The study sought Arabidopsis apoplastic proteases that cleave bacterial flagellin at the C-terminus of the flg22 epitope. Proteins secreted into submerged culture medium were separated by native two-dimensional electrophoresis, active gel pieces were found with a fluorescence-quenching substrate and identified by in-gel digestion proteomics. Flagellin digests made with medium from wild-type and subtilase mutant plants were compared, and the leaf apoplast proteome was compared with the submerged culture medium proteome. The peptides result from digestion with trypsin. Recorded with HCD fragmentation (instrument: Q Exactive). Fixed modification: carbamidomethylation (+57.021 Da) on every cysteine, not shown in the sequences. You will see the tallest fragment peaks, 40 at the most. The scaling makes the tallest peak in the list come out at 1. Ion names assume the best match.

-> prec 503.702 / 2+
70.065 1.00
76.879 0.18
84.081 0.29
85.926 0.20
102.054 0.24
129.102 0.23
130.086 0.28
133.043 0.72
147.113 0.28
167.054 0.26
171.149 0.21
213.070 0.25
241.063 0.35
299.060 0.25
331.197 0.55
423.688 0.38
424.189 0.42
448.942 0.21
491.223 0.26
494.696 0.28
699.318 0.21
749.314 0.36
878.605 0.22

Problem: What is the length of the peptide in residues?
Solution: The peptide is 8 residues long.

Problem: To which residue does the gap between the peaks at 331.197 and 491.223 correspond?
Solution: Peak-to-peak difference 160.026; matches cysteine (C) with carbamidomethylation, residue mass 160.031.

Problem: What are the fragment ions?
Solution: 147.113 y1 +K, 331.197 y3 +PS, 491.223 y4 +C, 749.314 y6 +EE, 423.688 y7^2+ +P, 129.102 y1-H2O, 130.086 y1-NH3, 133.043 a1, 494.696 precursor-H2O^2+, 70.065 imm P, 84.081 imm K-NH3, 102.054 imm E

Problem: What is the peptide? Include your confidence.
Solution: CPEECPSK
Certainty: 99%

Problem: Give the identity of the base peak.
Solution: The ion at m/z 70.065 is imm P, corresponding to the immonium ion of proline.

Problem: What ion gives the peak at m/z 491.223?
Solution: m/z 491.223 is y4: the last 4 residues (CPSK), charge 1+.

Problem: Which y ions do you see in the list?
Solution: y1, y3, y4, y6 and y7.